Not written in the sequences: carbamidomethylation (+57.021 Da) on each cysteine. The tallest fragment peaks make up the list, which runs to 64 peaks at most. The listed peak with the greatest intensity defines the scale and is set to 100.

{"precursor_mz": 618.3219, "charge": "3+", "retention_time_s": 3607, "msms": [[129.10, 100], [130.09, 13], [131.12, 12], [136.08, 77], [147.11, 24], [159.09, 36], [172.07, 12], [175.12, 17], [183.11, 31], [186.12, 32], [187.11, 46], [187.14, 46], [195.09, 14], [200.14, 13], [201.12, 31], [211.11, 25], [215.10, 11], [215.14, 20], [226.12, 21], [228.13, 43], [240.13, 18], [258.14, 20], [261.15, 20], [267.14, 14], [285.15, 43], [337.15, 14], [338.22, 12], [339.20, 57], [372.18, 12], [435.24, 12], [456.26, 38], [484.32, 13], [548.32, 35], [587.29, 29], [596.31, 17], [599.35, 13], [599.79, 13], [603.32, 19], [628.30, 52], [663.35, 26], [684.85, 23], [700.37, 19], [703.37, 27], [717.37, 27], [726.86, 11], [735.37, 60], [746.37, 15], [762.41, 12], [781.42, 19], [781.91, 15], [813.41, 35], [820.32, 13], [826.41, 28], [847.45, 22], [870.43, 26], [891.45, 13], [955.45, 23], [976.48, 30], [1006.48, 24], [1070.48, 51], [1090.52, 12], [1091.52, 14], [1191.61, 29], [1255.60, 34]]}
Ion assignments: 175.12 is y1 +R; 435.24 is y3 +M(ox)L; 548.32 is y4 +I; 663.35 is y5 +D; 826.41 is y6 +Y; 955.45 is y7 +E; 1070.48 is y8 +D; 599.79 is y9++ +K; 1255.60 is y10 +G; 628.30 is y10++; 684.85 is y11++ +I; 735.37 is y12++ +T; 813.41 is y14++ +GV; 870.43 is y15++ +N; 228.13 is b2 +LN; 285.15 is b3 +G; 484.32 is y4-CH4SO; 599.35 is y5-CH4SO; 762.41 is y6-CH4SO; 1006.48 is y8-CH4SO; 596.31 is y10-CH4SO++; 703.37 is y12-CH4SO++; 211.11 is b2-NH3; 267.14 is b3-H2O; 587.29 is b11-NH3++; 200.14 is a2; 172.07 is int. NG; 183.11 is int. VT-H2O; 186.12 is int. GK; 187.14 is int. TI-CO; 201.12 is int. VT; 215.14 is int. TI; 240.13 is int. GVT-H2O; 258.14 is int. GVT; 372.18 is int. NGVT; 136.08 is imm(Y)
Possible sequences:
1) LNGVTIGKDEYDIM(ox)LR [firm]
Modifications: oxidation on M14
Theoretical neutral mass: 1851.9400 Da
Precursor error: +2.1 ppm
Explained intensity: 60%
Organism: Nasonia vitripennis
Stretches of unproven order: M14-L15

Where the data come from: Sample origin: Nasonia vitripennis. Proteolysis: trypsin. Acquired on Q Exactive HF.